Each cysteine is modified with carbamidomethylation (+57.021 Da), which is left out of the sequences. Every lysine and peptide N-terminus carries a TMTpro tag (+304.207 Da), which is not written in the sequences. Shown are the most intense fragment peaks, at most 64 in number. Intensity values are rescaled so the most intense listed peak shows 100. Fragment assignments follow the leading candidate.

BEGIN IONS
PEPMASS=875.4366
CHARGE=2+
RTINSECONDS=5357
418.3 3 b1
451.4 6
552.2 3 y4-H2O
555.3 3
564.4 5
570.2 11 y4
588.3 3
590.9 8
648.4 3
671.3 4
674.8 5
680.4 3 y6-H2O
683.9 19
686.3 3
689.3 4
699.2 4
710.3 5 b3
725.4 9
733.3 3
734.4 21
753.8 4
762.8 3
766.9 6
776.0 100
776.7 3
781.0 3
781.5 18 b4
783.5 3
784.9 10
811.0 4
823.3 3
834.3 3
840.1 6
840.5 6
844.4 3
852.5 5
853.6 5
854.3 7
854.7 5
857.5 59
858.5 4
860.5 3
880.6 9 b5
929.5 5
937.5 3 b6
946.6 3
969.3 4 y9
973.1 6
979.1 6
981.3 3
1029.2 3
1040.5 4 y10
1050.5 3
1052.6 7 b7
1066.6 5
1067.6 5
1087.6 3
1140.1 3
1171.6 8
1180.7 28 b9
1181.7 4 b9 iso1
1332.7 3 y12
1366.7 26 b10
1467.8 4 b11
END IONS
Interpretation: IEYAVGDGAWTTY 0.99
Theoretical neutral mass: 1748.8582 Da | Mass error: +0.3 ppm | Share of listed intensity explained: 26% | Protein's organism: Streptomyces formicae | Observed mass: 1748.859 Da

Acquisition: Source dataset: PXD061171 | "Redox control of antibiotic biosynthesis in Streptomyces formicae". Species of origin: Streptomyces formicae. Conditions of this sample: material: whole-cell biomass; medium: SFM agar; time: 5 days growth. Proteins were cut into peptides with trypsin. Measured on Orbitrap Eclipse (CID). Expect fragment mass errors of up to 0.5 m/z.